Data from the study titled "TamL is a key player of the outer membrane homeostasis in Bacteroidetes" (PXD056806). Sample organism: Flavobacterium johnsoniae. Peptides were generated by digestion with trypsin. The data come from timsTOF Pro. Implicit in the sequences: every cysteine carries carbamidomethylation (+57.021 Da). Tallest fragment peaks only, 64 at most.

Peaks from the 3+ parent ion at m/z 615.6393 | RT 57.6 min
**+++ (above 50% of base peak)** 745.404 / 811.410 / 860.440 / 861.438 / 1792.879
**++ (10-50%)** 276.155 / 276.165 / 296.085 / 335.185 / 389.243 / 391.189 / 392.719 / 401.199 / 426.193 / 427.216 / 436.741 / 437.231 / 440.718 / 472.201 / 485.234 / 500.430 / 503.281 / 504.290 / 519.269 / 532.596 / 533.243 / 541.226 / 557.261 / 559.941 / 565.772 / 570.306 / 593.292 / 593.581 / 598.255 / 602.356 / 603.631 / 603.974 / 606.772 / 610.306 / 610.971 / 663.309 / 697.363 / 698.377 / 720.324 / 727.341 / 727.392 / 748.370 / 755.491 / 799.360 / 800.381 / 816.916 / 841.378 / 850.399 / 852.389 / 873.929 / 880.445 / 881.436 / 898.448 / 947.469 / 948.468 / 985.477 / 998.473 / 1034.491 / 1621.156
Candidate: VDVHFVNSSDELNIEK
Reliability: confident, 99%
Lower-ranked matches: none in contention
Mods: none
Calculated mass: 1843.8952 Da
Mass error: +0.5 ppm
Species: Flavobacterium johnsoniae
Measured neutral mass: 1843.896 Da
Peaks accounted for: 276.16 (y2) | 389.24 (y3) | 440.72 (b8-H2O++) | 472.20 (int(DELN)) | 503.28 (y4) | 565.77 (y10-H2O++) | 606.77 (b11-NH3++) | 663.31 (b12-NH3++) | 697.36 (b6) | 720.32 (b13-NH3++) | 727.39 (y6-H2O) | 745.40 (y6) | 811.41 (b7) | 841.38 (b15-NH3++) | 860.44 (y7) | 861.44 (y7 iso1) | 880.45 (b8-H2O) | 898.45 (b8) | 947.47 (y8) | 948.47 (y8 iso1) | 985.48 (b9) | 1034.49 (y9)